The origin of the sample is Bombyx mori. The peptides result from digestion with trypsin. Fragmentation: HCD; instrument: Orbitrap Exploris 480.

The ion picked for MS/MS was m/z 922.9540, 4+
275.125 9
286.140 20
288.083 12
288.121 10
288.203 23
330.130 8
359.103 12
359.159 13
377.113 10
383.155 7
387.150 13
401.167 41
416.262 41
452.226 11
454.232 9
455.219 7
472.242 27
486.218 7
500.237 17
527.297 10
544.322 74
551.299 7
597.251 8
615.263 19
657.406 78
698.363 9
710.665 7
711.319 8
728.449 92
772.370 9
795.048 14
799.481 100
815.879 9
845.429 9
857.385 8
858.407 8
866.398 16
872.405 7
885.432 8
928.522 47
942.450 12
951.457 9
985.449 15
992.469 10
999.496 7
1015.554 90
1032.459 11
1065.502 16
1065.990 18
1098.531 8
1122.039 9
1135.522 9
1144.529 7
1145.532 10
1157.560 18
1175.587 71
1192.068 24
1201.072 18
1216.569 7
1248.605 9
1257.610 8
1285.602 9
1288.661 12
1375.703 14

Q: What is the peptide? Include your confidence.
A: LGDDVDLEQIAAESHGHVGADLASLC(+57.02)SEAALQQIR (99%)

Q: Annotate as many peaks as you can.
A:
ion	m/z
b3	286.140
internal GDD	288.083
internal AES	288.121
y2	288.203
internal DDV	330.130
internal C(+57.02)SE-H2O	359.103
internal AAES	359.159
internal C(+57.02)SE	377.113
b4-H2O	383.155
internal GDDV	387.150
b4	401.167
y3	416.262
a5	472.242
internal DLEQ	486.218
b5	500.237
y4-NH3	527.297
y4	544.322
b6-H2O	597.251
b6	615.263
y5	657.406
b21+++	710.665
y6	728.449
y7	799.481
b8	857.385
y8	928.522
b9	985.449
y9	1015.554
b21++	1065.502
b10	1098.531
b22++	1122.039
b23++	1157.560
y10	1175.587
b24-H2O++	1192.068
b24++	1201.072
b25-H2O++	1248.605
b25++	1257.610
y11	1288.661
y12	1375.703

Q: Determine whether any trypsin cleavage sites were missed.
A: No, none.

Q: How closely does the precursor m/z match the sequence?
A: Theoretical m/z = 922.9522, thus error = +1.9 ppm.